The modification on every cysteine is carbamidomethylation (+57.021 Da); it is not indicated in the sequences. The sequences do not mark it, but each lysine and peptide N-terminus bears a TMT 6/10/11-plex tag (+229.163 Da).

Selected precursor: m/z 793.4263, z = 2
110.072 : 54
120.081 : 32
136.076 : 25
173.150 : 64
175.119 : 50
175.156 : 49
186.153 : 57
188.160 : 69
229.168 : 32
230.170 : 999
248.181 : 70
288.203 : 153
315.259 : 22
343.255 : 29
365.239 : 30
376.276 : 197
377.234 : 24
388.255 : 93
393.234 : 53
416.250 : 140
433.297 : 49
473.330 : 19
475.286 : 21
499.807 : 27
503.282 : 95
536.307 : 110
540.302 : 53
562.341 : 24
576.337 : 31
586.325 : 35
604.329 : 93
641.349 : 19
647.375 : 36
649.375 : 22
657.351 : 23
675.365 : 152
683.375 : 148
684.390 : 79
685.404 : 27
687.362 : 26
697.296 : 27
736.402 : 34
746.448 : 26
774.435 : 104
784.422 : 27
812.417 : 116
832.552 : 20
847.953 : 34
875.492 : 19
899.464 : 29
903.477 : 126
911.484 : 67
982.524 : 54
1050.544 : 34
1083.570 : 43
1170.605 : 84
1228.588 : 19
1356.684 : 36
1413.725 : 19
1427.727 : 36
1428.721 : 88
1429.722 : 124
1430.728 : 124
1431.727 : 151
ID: WSTAVEFCK (confidence 0.99)
Modifications: only the fixed ones
Formula: C67[13C]8H114N14[15N]2O19S
Theoretical neutral mass: 1584.8376 Da
Mass error: +0.3 ppm
Share of listed intensity explained: 59%
Bond coverage: 8 of 8
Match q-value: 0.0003
Taxon: Homo sapiens
Residues whose order the peaks leave open: none
Assigned peaks: 120.081 (imm F); 230.170 (cleaved tag); 376.276 (y1); 388.255 (a1); 416.250 (b1); 475.286 (a2); 503.282 (b2); 536.307 (y2); 576.337 (a3); 604.329 (b3); 647.375 (a4); 657.351 (b4-H2O); 675.365 (b4); 683.375 (y3); 774.435 (b5); 784.422 (precursor-H2O²⁺); 812.417 (y4); 903.477 (b6); 911.484 (y5); 982.524 (y6); 1050.544 (b7); 1083.570 (y7); 1170.605 (y8)

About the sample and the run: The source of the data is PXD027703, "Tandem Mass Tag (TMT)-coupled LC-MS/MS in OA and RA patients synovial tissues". Sample from Homo sapiens. Digest: trypsin. The fragmentation method was HCD, and the measurements were made on Q Exactive.